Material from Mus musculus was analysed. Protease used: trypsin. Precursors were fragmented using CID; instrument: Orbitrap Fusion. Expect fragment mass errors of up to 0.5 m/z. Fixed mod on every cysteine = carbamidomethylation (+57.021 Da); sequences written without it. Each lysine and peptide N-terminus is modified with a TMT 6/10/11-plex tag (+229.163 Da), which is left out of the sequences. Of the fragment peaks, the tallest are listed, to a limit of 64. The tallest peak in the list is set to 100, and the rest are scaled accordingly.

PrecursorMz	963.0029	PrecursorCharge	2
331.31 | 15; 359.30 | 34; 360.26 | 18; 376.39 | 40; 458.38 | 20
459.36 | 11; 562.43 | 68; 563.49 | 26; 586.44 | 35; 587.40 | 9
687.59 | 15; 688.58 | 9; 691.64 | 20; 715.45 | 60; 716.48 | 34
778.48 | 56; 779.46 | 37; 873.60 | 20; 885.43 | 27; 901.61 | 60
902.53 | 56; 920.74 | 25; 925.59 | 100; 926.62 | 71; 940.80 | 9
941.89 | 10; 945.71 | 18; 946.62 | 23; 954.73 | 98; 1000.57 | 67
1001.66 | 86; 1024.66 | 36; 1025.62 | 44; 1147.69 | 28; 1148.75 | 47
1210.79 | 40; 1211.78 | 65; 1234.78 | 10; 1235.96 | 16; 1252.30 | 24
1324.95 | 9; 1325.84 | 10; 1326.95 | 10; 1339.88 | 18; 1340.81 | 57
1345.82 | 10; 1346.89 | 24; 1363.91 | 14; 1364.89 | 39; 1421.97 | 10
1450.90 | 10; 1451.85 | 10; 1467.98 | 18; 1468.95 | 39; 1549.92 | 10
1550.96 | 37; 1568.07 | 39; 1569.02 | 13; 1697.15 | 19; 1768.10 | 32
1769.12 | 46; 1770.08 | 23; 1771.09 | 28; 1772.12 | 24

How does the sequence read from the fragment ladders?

The precursor has m/z 963.0029 and charge 2+, which gives a neutral mass of 1923.991 Da.

For the y series, read from the C-terminus and start from water plus a proton (19.018):
y1 376.39: +357.37 = K(+229.16)
y ion 562.43: +186.04 = tentatively W, or A + D, or E + G, or S + V, order unknown
y ion 691.64: +129.21 = E
y ion 778.48: +86.84 = S
y ion 925.59: +147.11 = F
y ion 1024.66: +99.07 = V
y ion 1210.79: +186.13 = W
y ion 1339.88: +129.09 = E
y ion 1467.98: +128.10 = Q
Whole peptide (MH+) minus the last y ion: 457.02 = tentatively D + L/I, or E + V, or M + P, or N + N, after taking off the terminal +229.16, order unknown

The b series goes from the N-terminus, and its starting value is a proton (1.007):
b1 359.30: +358.29 = E with the terminal +229.16
b2 458.38: +99.08 = V
b3 586.44: +128.06 = Q
b4 715.45: +129.01 = E
b5 901.61: +186.16 = W
b6 1000.57: +98.96 = V
b7 1147.69: +147.12 = F
b8 1234.78: +87.09 = S
b9 1363.91: +129.13 = E
b ion 1549.92: +186.01 = tentatively W, or A + D, or E + G, or S + V, order unknown
The last b ion falls 357.07 short of MH+ minus water, which corresponds to K(+229.16)

Reading, N- to C-terminus: EVQEWVFSE[gap 186.01]K (unresolved stretches are given as masses).

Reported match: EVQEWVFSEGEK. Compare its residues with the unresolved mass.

Gap 186.01 -> GE (186.064)
Its calculated mass is 1923.998 Da, and the precursor gives 1923.991.

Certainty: very high
Annotation: y1 376.39; y3 562.43; y4 691.64; y5 778.48; y6 925.59; y7 1024.66; y8 1210.79; y9 1339.88; y10 1467.98; b1 359.30; b2 458.38; b3 586.44; b4 715.45; b5 901.61; b6 1000.57; b7 1147.69; b8 1234.78; b9 1363.91; b11 1549.92; b9-18 1345.82; a1 331.31; a5 873.60; y3 isotope 563.49; b3 isotope 587.40; b4 isotope 716.48; y5 isotope 779.46; y6 isotope 926.62